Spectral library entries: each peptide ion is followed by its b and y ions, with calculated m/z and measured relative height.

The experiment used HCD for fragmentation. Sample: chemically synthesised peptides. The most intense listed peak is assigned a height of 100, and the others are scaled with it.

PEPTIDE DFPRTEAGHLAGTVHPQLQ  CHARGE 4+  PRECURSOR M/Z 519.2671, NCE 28
147.076 = 58% <y(1)>
260.160 = 7% <y(2)>
263.103 = 5% <b(2)>
475.756 = 2% <y(9)++>
485.272 = 3% <y(4)>
506.236 = 17% <b(9)++>
516.257 = 3% <b(4)>
530.599 = 7% <b(15)+++>
562.778 = 10% <b(10)++>
598.296 = 10% <b(11)++>
604.655 = 25% <y(17)+++>
605.636 = 100% <b(17)+++>
629.339 = 3% <y(12)++>
643.331 = 57% <b(18)+++>
664.857 = 10% <y(13)++>
677.331 = 7% <b(13)++>
726.865 = 4% <b(14)++>
795.395 = 17% <b(15)++>
874.405 = 3% <b(8)>

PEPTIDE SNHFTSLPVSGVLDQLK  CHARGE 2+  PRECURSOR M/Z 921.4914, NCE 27
147.113 = 3% <y(1)>
260.197 = 3% <y(2)>
339.141 = 42% <b(3)>
388.255 = 5% <y(3)>
486.210 = 28% <b(4)>
503.282 = 7% <y(4)>
587.257 = 15% <b(5)>
616.366 = 11% <y(5)>
674.289 = 10% <b(6)>
727.867 = 2% <b(14)++>
772.456 = 7% <y(7)>
787.373 = 31% <b(7)>
791.897 = 2% <b(15)++>
820.954 = 21% <y(15)++>
859.488 = 12% <y(8)>
958.557 = 3% <y(9)>
983.495 = 4% <b(9)>
1055.609 = 100% <y(10)>
1127.548 = 2% <b(11)>
1168.694 = 13% <y(11)>
1226.616 = 4% <b(12)>
1255.726 = 19% <y(12)>
1339.700 = 3% <b(13)>
1356.773 = 29% <y(13)>
1454.727 = 4% <b(14)>
1503.842 = 16% <y(14)>

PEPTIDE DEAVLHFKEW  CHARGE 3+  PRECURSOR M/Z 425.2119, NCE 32
205.097 = 83% <y(1)>
245.077 = 40% <b(2)>
334.140 = 17% <y(2)>
373.685 = 100% <y(5)++>
430.227 = 43% <y(6)++>
462.235 = 45% <y(3)>
479.761 = 21% <y(7)++>
515.279 = 31% <y(8)++>
609.303 = 56% <y(4)>
746.362 = 61% <y(5)>
859.446 = 22% <y(6)>

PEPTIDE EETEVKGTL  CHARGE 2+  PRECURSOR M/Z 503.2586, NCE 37
132.102 = 41% <y(1)>
233.150 = 14% <y(2)>
259.092 = 20% <b(2)>
259.171 = 8% <y(5)++>
290.171 = 3% <y(3)>
360.140 = 5% <b(3)>
374.216 = 1% <y(7)++>
387.187 = 1% <b(7)++>
418.266 = 100% <y(4)>
489.183 = 2% <b(4)>
517.334 = 52% <y(5)>
588.251 = 1% <b(5)>
646.377 = 14% <y(6)>
747.425 = 12% <y(7)>
773.368 = 1% <b(7)>
874.415 = 1% <b(8)>

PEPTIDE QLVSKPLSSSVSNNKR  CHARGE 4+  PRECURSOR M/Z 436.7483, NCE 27
175.119 = 5% <y(1)>
242.150 = 3% <b(2)>
266.154 = 2% <y(4)++>
303.214 = 1% <y(2)>
309.670 = 10% <y(5)++>
359.204 = 6% <y(6)++>
396.883 = 29% <y(11)+++>
402.720 = 9% <y(7)++>
417.257 = 5% <y(3)>
428.250 = 11% <b(4)>
439.581 = 8% <y(12)+++>
446.236 = 16% <y(8)++>
468.592 = 17% <y(13)+++>
489.752 = 40% <y(9)++>
501.614 = 29% <y(14)+++>
531.300 = 9% <y(4)>
539.309 = 7% <y(15)+++>
546.294 = 16% <y(10)++>
594.820 = 100% <y(11)++>
618.332 = 31% <y(5)>
658.868 = 5% <y(12)++>
702.384 = 11% <y(13)++>
717.400 = 6% <y(6)>
804.432 = 5% <y(7)>
891.464 = 4% <y(8)>
978.496 = 7% <y(9)>

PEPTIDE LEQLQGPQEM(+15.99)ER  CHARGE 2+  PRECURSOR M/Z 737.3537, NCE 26
175.119 = 4% <y(1)>
243.134 = 11% <b(2)>
304.162 = 2% <y(2)>
371.193 = 52% <b(3)>
403.179 = 1% <y(6)++>
431.690 = 2% <y(7)++>
451.197 = 5% <y(3)>
484.277 = 21% <b(4)>
495.719 = 6% <y(8)++>
552.261 = 3% <y(9)++>
580.240 = 5% <y(4)>
612.335 = 18% <b(5)>
616.290 = 19% <y(10)++>
669.357 = 6% <b(6)>
680.812 = 2% <y(11)++>
708.298 = 1% <y(5)>
805.351 = 28% <y(6)>
862.372 = 100% <y(7)>
990.431 = 47% <y(8)>
1103.515 = 24% <y(9)>
1231.574 = 7% <y(10)>
1299.589 = 1% <b(11)>